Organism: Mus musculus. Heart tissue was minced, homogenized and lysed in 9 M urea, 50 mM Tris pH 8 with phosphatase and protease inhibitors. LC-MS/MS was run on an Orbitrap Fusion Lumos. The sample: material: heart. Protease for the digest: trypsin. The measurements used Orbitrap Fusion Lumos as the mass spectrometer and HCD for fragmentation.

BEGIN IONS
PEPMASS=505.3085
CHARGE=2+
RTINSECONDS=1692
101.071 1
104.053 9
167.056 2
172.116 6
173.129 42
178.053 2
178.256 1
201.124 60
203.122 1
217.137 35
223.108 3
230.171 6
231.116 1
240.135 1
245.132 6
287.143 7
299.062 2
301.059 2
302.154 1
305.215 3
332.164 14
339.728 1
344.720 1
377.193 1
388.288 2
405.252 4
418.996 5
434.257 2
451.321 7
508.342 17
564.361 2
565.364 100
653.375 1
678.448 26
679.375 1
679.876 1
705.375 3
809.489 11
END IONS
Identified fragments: 451.321 -> y1, 508.342 -> y2, 565.364 -> y3, 678.448 -> y4, 339.728 -> y4^2, 809.489 -> y5, 405.252 -> y5^2, 201.124 -> b2, 332.164 -> b3, 173.129 -> a2, 203.122 -> internal VM-28, 217.137 -> internal MI-28, 231.116 -> internal VM, 245.132 -> internal MI, 302.154 -> internal MIG, 104.053 -> immonium M, 305.215 -> cleaved tag
Candidates: {"TVMIGGK[+304.2071]": "98%"}
Molecular formula: C38[13C]7H81N9[15N]2O12S; Calculated monoisotopic mass: 1008.5962 Da; Error: +6.1 ppm; Cleavages seen: 5 of 6; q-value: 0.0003; Observed mass: 1008.602 Da; Order not shown by the fragments: T1-V2